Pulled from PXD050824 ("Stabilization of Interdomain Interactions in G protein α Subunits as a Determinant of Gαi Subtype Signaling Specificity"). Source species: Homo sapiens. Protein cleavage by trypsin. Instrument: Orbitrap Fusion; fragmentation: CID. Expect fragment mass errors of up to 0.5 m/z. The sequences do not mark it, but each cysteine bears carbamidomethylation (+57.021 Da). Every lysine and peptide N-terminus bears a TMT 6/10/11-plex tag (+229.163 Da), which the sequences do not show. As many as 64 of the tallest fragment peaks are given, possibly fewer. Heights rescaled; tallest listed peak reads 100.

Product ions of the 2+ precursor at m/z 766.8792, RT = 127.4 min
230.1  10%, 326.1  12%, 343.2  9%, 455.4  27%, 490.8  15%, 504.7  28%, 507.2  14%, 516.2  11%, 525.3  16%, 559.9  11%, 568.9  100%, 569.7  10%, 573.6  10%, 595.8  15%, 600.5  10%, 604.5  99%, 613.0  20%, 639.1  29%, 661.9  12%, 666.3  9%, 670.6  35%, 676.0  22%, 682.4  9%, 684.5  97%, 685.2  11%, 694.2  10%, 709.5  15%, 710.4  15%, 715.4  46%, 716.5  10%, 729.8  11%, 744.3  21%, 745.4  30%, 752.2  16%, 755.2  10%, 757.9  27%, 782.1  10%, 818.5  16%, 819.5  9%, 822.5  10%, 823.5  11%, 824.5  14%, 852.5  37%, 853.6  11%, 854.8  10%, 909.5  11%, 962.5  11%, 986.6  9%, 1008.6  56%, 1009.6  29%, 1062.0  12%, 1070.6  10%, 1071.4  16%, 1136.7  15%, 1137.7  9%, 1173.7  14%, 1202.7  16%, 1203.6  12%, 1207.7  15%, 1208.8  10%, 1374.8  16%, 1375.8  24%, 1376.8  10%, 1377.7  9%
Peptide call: LWADHGVQACF [secure]
Molecular formula: C67[13C]4H102N17[15N]O18S | Mass error: -0.4 ppm | Bond coverage: 9 of 10 | Source protein: Guanine nucleotide-binding protein G(i) subunit alpha-2 (GNAI2, P04899) | Species: Homo sapiens | Neutral mass: 1531.744 Da | Specificity: one end was not made by the enzyme | Order taken from the database: W2-A3
Peaks accounted for:
230.1  10% unknown, 326.1  12% y2, 343.2  9% b1, 455.4  27% b6^2, 490.8  15% unknown, 504.7  28% unknown, 507.2  14% y4-18, 516.2  11% unknown, 525.3  16% y4, 559.9  11% unknown, 568.9  100% b8^2, 569.7  10% unknown, 573.6  10% unknown, 595.8  15% unknown, 600.5  10% b3, 604.5  99% b9^2, 613.0  20% unknown, 639.1  29% unknown, 661.9  12% unknown, 666.3  9% unknown, 670.6  35% unknown, 676.0  22% unknown, 682.4  9% unknown, 684.5  97% b10^2, 685.2  11% unknown, 694.2  10% unknown, 709.5  15% unknown, 710.4  15% unknown, 715.4  46% b4, 716.5  10% b4 iso1, 729.8  11% unknown, 744.3  21% unknown, 745.4  30% unknown, 752.2  16% unknown, 755.2  10% unknown, 757.9  27% p-18^2, 782.1  10% unknown, 818.5  16% y7, 819.5  9% y7 iso1, 822.5  10% unknown, 823.5  11% unknown, 824.5  14% a5, 852.5  37% b5, 853.6  11% b5 iso1, 854.8  10% unknown, 909.5  11% b6, 962.5  11% unknown, 986.6  9% unknown, 1008.6  56% b7, 1009.6  29% b7 iso1, 1062.0  12% unknown, 1070.6  10% unknown, 1071.4  16% unknown, 1136.7  15% b8, 1137.7  9% b8 iso1, 1173.7  14% unknown, 1202.7  16% unknown, 1203.6  12% unknown, 1207.7  15% b9, 1208.8  10% b9 iso1, 1374.8  16% unknown, 1375.8  24% unknown, 1376.8  10% unknown, 1377.7  9% unknown